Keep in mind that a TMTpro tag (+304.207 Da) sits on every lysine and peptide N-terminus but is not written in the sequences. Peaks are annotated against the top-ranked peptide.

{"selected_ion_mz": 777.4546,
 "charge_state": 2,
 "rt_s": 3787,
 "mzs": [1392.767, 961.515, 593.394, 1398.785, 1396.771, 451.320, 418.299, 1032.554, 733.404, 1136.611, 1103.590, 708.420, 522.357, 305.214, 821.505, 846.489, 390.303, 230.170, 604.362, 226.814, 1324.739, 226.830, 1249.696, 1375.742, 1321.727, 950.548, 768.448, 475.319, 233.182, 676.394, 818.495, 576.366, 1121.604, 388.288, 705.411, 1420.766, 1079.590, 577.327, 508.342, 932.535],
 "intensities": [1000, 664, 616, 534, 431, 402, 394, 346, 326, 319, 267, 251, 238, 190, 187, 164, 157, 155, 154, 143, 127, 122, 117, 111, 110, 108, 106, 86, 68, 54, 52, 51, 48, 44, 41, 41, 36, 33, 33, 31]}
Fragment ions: 451.32 [y1], 522.36 [y2], 593.39 [y3], 708.42 [y4], 821.51 [y5], 950.55 [y6], 1079.59 [y7], 1136.61 [y8], 418.30 [b1], 475.32 [b2], 604.36 [b3], 733.40 [b4], 846.49 [b5], 961.52 [b6], 1032.55 [b7], 1103.59 [b8], 932.54 [y6-H2O], 390.30 [a1], 576.37 [a3], 705.41 [a4], 818.50 [a5], 768.45 [parent-H2O²⁺], 305.21 [intact tag]
Proposed peptides:
* LGEELDAAK | 99%
Theoretical neutral mass: 1552.8958 Da | Bond coverage: 8 of 8 | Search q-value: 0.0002 | Neutral mass: 1552.895 Da | Residues the ladder does not order: none

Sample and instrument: Proteins were digested with trypsin. The spectra were recorded on Orbitrap Fusion Lumos.